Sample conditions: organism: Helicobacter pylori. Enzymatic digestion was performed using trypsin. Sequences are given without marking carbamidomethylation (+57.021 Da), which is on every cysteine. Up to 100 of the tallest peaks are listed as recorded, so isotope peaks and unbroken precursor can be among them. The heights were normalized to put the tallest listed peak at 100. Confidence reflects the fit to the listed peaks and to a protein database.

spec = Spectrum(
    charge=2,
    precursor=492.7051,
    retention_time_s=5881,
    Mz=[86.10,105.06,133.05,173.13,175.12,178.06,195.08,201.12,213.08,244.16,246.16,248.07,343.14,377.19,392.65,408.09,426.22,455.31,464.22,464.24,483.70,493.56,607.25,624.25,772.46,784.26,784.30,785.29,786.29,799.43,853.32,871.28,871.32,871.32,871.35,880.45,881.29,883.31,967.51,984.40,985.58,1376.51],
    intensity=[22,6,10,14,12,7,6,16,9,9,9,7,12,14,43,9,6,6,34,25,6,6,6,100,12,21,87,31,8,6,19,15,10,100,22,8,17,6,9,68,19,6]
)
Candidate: LSCCSMAR (near certain)
Modified residues: only the fixed ones
Formula: C36H65N13O13S3
Monoisotopic mass: 983.3987 Da
Precursor mass error: -3.1 ppm
Backbone bonds with an ion: 7 of 7
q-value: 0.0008
Source protein: Quinolinate synthase (nadA, O25910)
Protein positions: 83-90
Species: Helicobacter pylori
Measured neutral mass: 983.396 Da
Stretches of unproven order: none
Peak assignments:
86.10 immonium L/I
173.13 a2
175.12 y1
201.12 b2
246.16 y2
248.07 int(SC)
343.14 b3-18
377.19 y3
392.65 y6^2
464.22 y4
483.70 p-18^2
624.25 y5
784.30 y6
853.32 y7-18
871.32 y7
984.40 p